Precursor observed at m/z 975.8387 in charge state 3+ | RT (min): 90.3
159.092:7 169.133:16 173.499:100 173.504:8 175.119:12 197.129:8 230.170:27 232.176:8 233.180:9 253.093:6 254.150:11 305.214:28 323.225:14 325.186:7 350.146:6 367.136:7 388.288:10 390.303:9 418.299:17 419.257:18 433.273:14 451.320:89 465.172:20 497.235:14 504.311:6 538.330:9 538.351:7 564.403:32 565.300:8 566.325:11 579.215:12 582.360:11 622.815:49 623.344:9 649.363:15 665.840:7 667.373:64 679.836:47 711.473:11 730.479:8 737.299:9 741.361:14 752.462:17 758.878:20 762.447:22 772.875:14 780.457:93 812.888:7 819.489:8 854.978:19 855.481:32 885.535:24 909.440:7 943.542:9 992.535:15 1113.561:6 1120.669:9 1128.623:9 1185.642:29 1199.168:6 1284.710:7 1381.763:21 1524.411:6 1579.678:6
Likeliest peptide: (+304.21)-NFTIPDHDNWPVGAGDSSFIK(+304.21) (confidence 99%)
PTMs: a TMTpro tag on the N-terminus and a TMTpro tag on K21 | Elemental formula: C121[13C]14H199N29[15N]4O39 | Calculated monoisotopic mass: 2924.4954 Da | Error: -0.4 ppm | Intensity explained: 64% | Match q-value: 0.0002 | Measured neutral mass: 2924.494 Da | Order not shown by the fragments: P5-D6, A14-D16
Fragment matches:
159.092 7 imm. W
169.133 16 int(PV-CO)
173.499 100 ?
173.504 8 ?
175.119 12 ?
197.129 8 int(PV)
230.170 27 ?
232.176 8 ?
233.180 9 ?
253.093 6 int(DH)
254.150 11 int(PVG)
305.214 28 cleaved tag
323.225 14 ?
325.186 7 int(PVGA)
350.146 6 int(PDH)
367.136 7 int(HDN)
388.288 10 ?
390.303 9 ?
418.299 17 ?
419.257 18 b1
433.273 14 ?
451.320 89 y1
465.172 20 int(PDHD)
497.235 14 int(PVGAGD)
504.311 6 ?
538.330 9 a2
538.351 7 ?
564.403 32 y2
565.300 8 b7++
566.325 11 b2
579.215 12 int(PDHDN)
582.360 11 ?
622.815 49 b8++
623.344 9 ?
649.363 15 b3-H2O
665.840 7 ?
667.373 64 b3
679.836 47 b9++
711.473 11 y3
730.479 8 ?
737.299 9 ?
741.361 14 ?
752.462 17 a4
758.878 20 ?
762.447 22 b4-H2O
772.875 14 b10++
780.457 93 b4
812.888 7 b11-NH3++
819.489 8 ?
854.978 19 ?
855.481 32 ?
885.535 24 y5
909.440 7 ?
943.542 9 ?
992.535 15 b6
1113.561 6 ?
1120.669 9 ?
1128.623 9 y8
1185.642 29 y9
1199.168 6 ?
1284.710 7 y10
1381.763 21 y11
1524.411 6 ?
1579.678 6 ?

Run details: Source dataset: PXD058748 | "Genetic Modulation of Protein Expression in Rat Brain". The sample comes from Rattus norvegicus. The sample: material: whole brain. Proteins were subjected to digestion with trypsin. Acquired on Orbitrap Fusion with HCD.